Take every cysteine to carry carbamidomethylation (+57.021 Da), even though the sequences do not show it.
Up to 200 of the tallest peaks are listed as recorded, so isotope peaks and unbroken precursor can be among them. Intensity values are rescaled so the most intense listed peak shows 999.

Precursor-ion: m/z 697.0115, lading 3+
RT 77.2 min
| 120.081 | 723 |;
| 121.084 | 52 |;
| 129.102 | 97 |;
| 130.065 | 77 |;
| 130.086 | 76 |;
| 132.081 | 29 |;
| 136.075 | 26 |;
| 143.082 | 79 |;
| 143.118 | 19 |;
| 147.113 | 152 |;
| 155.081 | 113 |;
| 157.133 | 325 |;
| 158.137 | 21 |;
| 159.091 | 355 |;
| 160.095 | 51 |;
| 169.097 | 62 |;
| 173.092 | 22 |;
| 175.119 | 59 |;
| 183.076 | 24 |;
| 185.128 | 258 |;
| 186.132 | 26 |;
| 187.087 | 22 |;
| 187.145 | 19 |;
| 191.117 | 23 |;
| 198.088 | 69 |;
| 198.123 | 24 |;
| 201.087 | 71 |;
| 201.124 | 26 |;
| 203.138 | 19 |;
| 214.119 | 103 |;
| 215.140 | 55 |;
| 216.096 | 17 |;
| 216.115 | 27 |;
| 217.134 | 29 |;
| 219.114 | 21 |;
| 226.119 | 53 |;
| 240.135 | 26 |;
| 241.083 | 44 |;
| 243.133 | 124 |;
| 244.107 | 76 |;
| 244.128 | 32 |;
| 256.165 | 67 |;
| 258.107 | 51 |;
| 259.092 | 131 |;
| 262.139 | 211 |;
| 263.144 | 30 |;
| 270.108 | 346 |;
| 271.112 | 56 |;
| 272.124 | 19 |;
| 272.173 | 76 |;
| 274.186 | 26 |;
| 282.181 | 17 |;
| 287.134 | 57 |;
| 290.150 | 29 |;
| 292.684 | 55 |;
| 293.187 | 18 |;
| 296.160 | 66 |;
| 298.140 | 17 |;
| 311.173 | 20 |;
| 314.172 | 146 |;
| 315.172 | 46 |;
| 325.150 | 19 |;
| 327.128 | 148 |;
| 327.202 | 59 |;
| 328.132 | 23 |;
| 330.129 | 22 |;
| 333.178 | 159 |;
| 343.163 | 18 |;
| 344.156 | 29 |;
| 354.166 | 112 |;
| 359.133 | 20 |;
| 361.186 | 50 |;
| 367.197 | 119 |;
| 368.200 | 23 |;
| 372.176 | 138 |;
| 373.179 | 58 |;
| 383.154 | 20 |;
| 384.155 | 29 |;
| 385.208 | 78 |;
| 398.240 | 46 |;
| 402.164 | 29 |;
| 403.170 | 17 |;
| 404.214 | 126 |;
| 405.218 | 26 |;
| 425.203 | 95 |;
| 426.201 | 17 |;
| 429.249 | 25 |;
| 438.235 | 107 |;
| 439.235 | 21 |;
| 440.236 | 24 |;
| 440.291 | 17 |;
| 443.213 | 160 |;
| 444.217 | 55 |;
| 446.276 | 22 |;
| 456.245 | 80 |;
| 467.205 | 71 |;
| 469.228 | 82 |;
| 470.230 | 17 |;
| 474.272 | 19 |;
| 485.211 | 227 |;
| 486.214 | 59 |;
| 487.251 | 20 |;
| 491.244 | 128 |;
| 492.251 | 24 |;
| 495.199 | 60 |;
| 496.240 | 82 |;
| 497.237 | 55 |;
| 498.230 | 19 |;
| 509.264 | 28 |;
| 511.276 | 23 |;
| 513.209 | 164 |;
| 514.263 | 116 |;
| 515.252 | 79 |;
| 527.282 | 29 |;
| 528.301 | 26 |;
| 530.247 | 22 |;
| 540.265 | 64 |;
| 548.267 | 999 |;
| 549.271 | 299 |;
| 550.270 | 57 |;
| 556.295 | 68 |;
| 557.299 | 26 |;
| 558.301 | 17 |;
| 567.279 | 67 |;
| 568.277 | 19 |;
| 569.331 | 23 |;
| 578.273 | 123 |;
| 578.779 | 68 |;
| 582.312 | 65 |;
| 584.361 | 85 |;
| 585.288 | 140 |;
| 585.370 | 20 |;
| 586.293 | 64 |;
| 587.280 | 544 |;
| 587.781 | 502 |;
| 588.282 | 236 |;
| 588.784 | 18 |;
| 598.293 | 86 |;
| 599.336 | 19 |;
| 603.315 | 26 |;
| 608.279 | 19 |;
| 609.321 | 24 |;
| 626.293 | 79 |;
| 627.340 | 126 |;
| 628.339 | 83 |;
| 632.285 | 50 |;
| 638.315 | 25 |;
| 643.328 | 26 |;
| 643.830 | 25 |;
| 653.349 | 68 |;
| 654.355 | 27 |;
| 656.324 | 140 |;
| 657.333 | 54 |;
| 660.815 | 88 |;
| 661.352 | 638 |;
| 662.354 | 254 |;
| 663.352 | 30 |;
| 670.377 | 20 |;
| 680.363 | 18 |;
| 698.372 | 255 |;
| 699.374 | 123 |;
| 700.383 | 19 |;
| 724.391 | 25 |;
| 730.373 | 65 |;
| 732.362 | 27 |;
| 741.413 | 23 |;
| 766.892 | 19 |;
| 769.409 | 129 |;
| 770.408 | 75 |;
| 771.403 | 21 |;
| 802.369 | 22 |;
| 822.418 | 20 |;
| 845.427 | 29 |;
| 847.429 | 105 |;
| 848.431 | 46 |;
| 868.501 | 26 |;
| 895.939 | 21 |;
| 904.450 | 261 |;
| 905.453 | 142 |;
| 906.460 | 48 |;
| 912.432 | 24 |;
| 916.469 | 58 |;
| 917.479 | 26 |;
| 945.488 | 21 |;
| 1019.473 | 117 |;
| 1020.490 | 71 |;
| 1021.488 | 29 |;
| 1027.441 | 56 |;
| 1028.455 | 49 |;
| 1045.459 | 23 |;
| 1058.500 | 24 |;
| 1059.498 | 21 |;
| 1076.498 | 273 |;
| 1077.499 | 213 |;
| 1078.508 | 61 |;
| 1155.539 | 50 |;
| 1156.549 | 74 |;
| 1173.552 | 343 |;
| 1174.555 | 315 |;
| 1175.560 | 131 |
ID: ALEELAAAFPGDGWLGSAADK [0.99]
Formula: C94H141N23O31
Calculated mass: 2088.0164 Da
Mass error: -1.8 ppm
Matched intensity: 74%
Source protein: ESX-1 secretion-associated protein EspA (espA, P9WJE1)
Position in protein: 42-62
Ions assigned:
120.081 → immonium F
121.084 → immonium F M+1
129.102 → y1-H2O
130.086 → y1-NH3
143.082 → int(AA)
147.113 → y1
155.081 → int(PG)
157.133 → a2
158.137 → a2 M+1
159.091 → immonium W
160.095 → immonium W M+1
185.128 → b2
186.132 → b2 M+1
191.117 → int(AF-CO)
198.088 → int(GSA-H2O)
214.119 → int(AAA)
215.140 → int(LE-CO)
216.096 → int(GSA)
216.115 → int(GW-CO)
219.114 → int(AF)
241.083 → int(EE-H2O)
243.133 → int(LE)
244.107 → int(GW)
244.128 → y2-H2O
256.165 → int(LAA)
258.107 → int(AAD)
259.092 → int(EE)
262.139 → y2
263.144 → y2 M+1
270.108 → int(PGD)
271.112 → int(PGD) M+1
287.134 → int(GSAA)
290.150 → int(AAF)
296.160 → b3-H2O
314.172 → b3
315.172 → b3 M+1
327.128 → int(PGDG)
327.202 → int(LAAA)
328.132 → int(PGDG) M+1
333.178 → y3
354.166 → int(LEE-H2O)
359.133 → int(DGW)
361.186 → int(AAAF)
372.176 → int(LEE)
373.179 → int(LEE) M+1
385.208 → int(ELAA)
404.214 → y4
405.218 → y4 M+1
425.203 → b4-H2O
426.201 → b4-H2O M+1
443.213 → b4
444.217 → int(WLGS)
491.244 → y5
492.251 → y5 M+1
513.209 → int(PGDGW)
528.301 → a5
548.267 → y6
549.271 → y6 M+1
550.270 → y6 M+2
556.295 → b5
557.299 → b5 M+1
558.301 → b5 M+2
578.273 → y12-H2O 2+
578.779 → y12-H2O 2+ M+1
587.280 → y12 2+
587.781 → y12 2+ M+1
588.282 → y12 2+ M+2
588.784 → y12 2+ M+3
599.336 → a6
609.321 → b6-H2O
626.293 → int(PGDGWL)
627.340 → b6
628.339 → b6 M+1
660.815 → y13 2+
661.352 → y7
662.354 → y7 M+1
663.352 → y7 M+2
680.363 → b7-H2O
741.413 → a8
769.409 → b8
770.408 → b8 M+1
771.403 → b8 M+2
847.429 → y8
848.431 → y8 M+1
904.450 → y9
905.453 → y9 M+1
906.460 → y9 M+2
916.469 → b9
917.479 → b9 M+1
1019.473 → y10
1020.490 → y10 M+1
1021.488 → y10 M+2
1058.500 → y11-H2O
1059.498 → y11-H2O M+1
1076.498 → y11
1077.499 → y11 M+1
1078.508 → y11 M+2
1155.539 → y12-H2O
1173.552 → y12
1174.555 → y12 M+1
1175.560 → y12 M+2

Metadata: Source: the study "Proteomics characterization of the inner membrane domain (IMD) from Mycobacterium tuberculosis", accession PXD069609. Sample origin: Mycobacterium tuberculosis TBR27. Recorded for this sample: material: inner membrane domain fraction; medium: Middlebrook 7H9 with OADC. Protease for the digest: trypsin. Measured on Q Exactive.